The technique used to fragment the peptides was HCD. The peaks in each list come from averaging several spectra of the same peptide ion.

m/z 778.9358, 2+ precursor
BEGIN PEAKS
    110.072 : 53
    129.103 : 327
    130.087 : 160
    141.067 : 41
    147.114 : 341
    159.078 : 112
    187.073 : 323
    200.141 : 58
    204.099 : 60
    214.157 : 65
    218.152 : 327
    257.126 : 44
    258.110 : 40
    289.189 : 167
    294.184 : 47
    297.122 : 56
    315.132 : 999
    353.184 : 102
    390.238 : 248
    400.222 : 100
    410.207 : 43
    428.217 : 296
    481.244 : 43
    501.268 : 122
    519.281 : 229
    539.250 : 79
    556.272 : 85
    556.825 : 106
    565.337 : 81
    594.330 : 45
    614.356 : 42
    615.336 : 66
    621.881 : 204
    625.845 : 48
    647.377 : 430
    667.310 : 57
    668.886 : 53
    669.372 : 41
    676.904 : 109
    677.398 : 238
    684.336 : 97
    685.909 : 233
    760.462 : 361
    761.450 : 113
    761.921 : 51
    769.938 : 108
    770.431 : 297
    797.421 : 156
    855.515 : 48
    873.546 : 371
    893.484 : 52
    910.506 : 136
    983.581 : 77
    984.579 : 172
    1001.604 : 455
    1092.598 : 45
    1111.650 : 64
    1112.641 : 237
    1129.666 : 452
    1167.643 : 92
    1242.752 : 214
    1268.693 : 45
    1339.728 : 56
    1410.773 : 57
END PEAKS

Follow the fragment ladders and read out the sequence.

The precursor m/z of 778.9358 at charge 2+ translates to a neutral mass of 1555.857 Da.

y series, read from the C-terminus, beginning at water plus a proton (19.018):
y1 147.114: +128.096 = K
y2 218.152: +71.038 = A
y3 289.189: +71.037 = A
y4 390.238: +101.049 = T
y5 519.281: +129.043 = E
y6 647.377: +128.096 = K
y7 760.462: +113.085 = L/I
y8 873.546: +113.084 = L/I
y9 1001.604: +128.058 = Q
y10 1129.666: +128.062 = Q
y11 1242.752: +113.086 = L/I
Whole peptide (MH+) minus the last y ion: 314.11 = a gap that this step does not resolve

For the b series, read from the N-terminus and start from a proton (1.007):
b 187.073: +186.066 = maybe W, or A + D, or E + G; order not shown
b 315.132: +128.059 = Q
b 428.217: +113.085 = L/I
b 556.272: +128.055 = Q
b 684.336: +128.064 = Q
b 797.421: +113.085 = L/I
b 910.506: +113.085 = L/I
b 1167.643: +257.137 = maybe E + K, or R + T; order not shown
b 1268.693: +101.050 = T
b 1339.728: +71.035 = A
b 1410.773: +71.045 = A
Last b ion to MH+ minus water: 128.08 = K

What the steps support is [186.066 Da]QLQQLLKETAAK; they leave the rest open. Any L could be I.

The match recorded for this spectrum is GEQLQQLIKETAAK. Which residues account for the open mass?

186.066 = GE (calculated 186.064)
The whole peptide comes to 1555.857 Da, against 1555.857 measured.

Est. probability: 99%
Peak assignments: {"129.103": "y1-H2O", "130.087": "y1-NH3", "147.114": "y1", "159.078": "a2", "187.073": "b2", "200.141": "y2-H2O", "218.152": "y2", "257.126": "int(QQ)", "258.110": "int(EQ)", "289.189": "y3", "297.122": "b3-H2O", "315.132": "b3", "390.238": "y4", "400.222": "a4", "410.207": "b4-H2O", "428.217": "b4", "501.268": "y5-H2O", "519.281": "y5", "539.250": "b5-NH3", "556.272": "b5", "556.825": "y10-NH3²⁺", "565.337": "y10²⁺", "621.881": "y11²⁺", "625.845": "b11-H2O²⁺", "647.377": "y6", "667.310": "b6-NH3", "676.904": "y12-H2O²⁺", "677.398": "y12-NH3²⁺", "684.336": "b6", "685.909": "y12²⁺", "760.462": "y7", "769.938": "p-H2O²⁺", "770.431": "p-NH3²⁺", "797.421": "b7", "873.546": "y8", "893.484": "b8-NH3", "910.506": "b8", "984.579": "y9-NH3", "1001.604": "y9", "1111.650": "y10-H2O", "1112.641": "y10-NH3", "1129.666": "y10", "1167.643": "b10", "1242.752": "y11", "1268.693": "b11", "1339.728": "b12", "1410.773": "b13"}